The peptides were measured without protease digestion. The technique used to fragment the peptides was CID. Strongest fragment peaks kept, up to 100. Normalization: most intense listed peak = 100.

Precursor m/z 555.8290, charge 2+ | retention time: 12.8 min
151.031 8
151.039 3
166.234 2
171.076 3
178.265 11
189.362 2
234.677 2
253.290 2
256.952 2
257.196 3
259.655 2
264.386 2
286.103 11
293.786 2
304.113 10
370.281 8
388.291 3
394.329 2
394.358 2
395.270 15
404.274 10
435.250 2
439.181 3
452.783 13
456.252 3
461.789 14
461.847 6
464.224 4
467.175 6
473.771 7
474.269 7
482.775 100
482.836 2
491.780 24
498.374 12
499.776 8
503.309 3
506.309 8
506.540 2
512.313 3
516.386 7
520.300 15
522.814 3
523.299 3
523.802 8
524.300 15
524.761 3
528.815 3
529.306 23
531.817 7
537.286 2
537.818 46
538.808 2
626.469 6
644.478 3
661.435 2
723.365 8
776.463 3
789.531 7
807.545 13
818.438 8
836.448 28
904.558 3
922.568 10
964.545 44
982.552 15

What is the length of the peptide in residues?
The peptide has 9 residues.

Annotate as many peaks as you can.
mz,ion
388.291,y3
516.386,y4
644.478,y5
807.545,y6
404.274,y6 2+
922.568,y7
461.789,y7 2+
512.313,y8 2+
304.113,b3
467.175,b4
723.365,b6
836.448,b7
964.545,b8
482.775,b8 2+
257.196,y2-H2O
370.281,y3-H2O
498.374,y4-H2O
904.558,y7-H2O
452.783,y7-H2O 2+
503.309,y8-H2O 2+
171.076,b2-H2O
286.103,b3-H2O
818.438,b7-H2O
473.771,b8-H2O 2+
439.181,a4
474.269,b8-H2O 2+ isotope

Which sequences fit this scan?
STDYKKLKK
How sure: 99%